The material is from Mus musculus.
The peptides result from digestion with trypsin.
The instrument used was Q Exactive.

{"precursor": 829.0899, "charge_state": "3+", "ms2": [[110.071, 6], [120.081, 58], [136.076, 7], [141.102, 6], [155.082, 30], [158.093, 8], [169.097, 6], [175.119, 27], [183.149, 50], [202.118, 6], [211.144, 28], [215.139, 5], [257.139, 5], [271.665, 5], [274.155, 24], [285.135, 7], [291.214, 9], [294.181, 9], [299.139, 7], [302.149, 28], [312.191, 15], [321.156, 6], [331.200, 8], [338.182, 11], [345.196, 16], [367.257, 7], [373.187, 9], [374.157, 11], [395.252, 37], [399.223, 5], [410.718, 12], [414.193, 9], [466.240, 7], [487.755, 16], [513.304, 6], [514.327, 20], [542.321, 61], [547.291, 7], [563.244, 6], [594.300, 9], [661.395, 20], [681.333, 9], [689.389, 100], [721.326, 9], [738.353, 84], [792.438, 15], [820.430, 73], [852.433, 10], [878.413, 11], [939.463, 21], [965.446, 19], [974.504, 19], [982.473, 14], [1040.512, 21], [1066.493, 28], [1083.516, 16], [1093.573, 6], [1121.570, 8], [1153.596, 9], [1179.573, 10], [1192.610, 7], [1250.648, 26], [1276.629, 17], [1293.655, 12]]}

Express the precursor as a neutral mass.
From (m/z − 1.00728) × 3 we get 2484.248 Da.

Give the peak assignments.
{"y1": 175.119, "y2": 338.182, "y3": 466.240, "y4": 594.300, "y5": 681.333, "y6": 738.353, "y8": 982.473, "y9": 1083.516, "y11": 1293.655, "b2": 395.252, "b3": 542.321, "b3^2": 271.665, "b4": 689.389, "b4^2": 345.196, "b5": 820.430, "b5^2": 410.718, "b7": 974.504, "b7^2": 487.755, "b8": 1121.570, "b9": 1192.610, "y1-NH3": 158.093, "y2-NH3": 321.156, "y6-NH3": 721.326, "y7-NH3": 878.413, "y8-NH3": 965.446, "y9-NH3": 1066.493, "y10-NH3": 1179.573, "y11-NH3": 1276.629, "a2": 367.257, "a3": 514.327, "a4": 661.395, "a5": 792.438, "a8": 1093.573, "internal-AP-CO": 141.102, "internal-PG": 155.082, "internal-AP": 169.097, "internal-PL-CO": 183.149, "internal-PL": 211.144, "internal-LT": 215.139, "internal-HF-CO": 257.139, "internal-HF": 285.135, "internal-PLT-H2O": 294.181, "internal-PGF": 302.149, "internal-PLT": 312.191, "internal-PGFA": 373.187, "internal-PLTS": 399.223, "internal-HFFM": 563.244, "H immonium": 110.071, "F immonium": 120.081, "Y immonium": 136.076}

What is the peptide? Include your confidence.
  (itraq4)-LHFFMPGFAPLTSR(cit)GSQQYR	90%

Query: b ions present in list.
b2, b3, b4, b5, b7, b8 and b9.

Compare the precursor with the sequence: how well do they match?
The mass error is -0.6 ppm, as the calculated m/z is 829.0904.

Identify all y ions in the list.
y1, y2, y3, y4, y5, y6, y8, y9 and y11.